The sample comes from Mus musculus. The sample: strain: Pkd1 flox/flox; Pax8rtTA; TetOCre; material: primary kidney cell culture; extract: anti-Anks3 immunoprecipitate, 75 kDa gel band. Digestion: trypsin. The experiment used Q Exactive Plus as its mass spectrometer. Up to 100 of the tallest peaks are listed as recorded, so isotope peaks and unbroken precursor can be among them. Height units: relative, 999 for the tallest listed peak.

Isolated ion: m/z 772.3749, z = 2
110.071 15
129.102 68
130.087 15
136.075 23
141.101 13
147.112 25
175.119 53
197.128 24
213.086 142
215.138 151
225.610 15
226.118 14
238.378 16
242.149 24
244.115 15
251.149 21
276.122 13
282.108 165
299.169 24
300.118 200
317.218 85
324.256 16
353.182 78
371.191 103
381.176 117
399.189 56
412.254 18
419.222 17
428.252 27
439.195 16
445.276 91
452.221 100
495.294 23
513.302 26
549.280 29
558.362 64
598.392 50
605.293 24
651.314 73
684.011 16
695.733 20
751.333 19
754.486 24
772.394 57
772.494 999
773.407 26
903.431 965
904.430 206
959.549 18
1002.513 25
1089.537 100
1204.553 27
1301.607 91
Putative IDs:
1) ELPDSVPQEC[+71.0371]TVR | 70%
Measured neutral mass: 1542.735 Da
Assigned peaks: y1 (175.119) | VP internal (197.128) | PD internal (213.086) | a2 (215.138) | PQ internal (226.118) | PDS-H2O internal (282.108) | PDS internal (300.118) | PDSV internal (399.189) | y7^2 (452.221) | y4 (549.280) | y11^2 (651.314) | y7 (903.431) | y7 iso1 (904.430) | y8 (1002.513) | y9 (1089.537) | y10 (1204.553) | y11 (1301.607)